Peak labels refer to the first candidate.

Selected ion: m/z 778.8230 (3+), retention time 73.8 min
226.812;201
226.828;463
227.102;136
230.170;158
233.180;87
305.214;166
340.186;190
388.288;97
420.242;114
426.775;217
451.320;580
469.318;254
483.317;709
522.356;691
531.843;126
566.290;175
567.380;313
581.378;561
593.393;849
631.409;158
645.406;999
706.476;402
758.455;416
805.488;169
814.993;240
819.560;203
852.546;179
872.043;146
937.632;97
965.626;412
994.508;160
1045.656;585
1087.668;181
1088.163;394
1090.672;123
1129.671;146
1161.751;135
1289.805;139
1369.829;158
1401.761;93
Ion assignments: 451.32 = y1 +K[+304.2071]; 522.36 = y2 +A; 593.39 = y3 +A; 706.48 = y4 +L; 819.56 = y5 +L; 1045.66 = y7 +PE; 1369.83 = y10 +PVQ; 420.24 = b1 +[+304.2071]-D; 852.55 = b2 +K[+304.2071]; 426.78 = b2²⁺; 965.63 = b3 +I; 483.32 = b3²⁺; 531.84 = b4²⁺ +P; 1161.75 = b5 +V; 581.38 = b5²⁺; 1289.81 = b6 +Q; 645.41 = b6²⁺; 758.46 = b8²⁺ +PE; 814.99 = b9²⁺ +L; 937.63 = a3; 227.10 = internal-PE; 340.19 = internal-PEL; 305.21 = whole tag
Proposed sequence: [+304.2071]-DK[+304.2071]IPVQPELLAAK[+304.2071], 0.99
Modified residues: a TMTpro tag on the N-terminus, a TMTpro tag on K2 and a TMTpro tag on K13 | Molecular formula: C89[13C]21H187N19[15N]6O28 | Theoretical neutral mass: 2333.4504 Da | Mass error: -1.4 ppm | Intensity explained: 71% | Bond coverage: 11 of 12 | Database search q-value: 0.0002 | Precursor neutral mass: 2333.447 Da | Stretches of unproven order: P7-E8

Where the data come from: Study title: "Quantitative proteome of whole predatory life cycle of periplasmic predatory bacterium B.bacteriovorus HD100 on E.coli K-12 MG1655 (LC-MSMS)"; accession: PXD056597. Species of origin: Bdellovibrio bacteriovorus HD100. Conditions of this sample: strain: HD100 and K-12 MG1655; material: cell pellet; genotype: wild type; medium: Ca/HEPES buffer. Protease for the digest: trypsin. Source instrument: Orbitrap Fusion Lumos.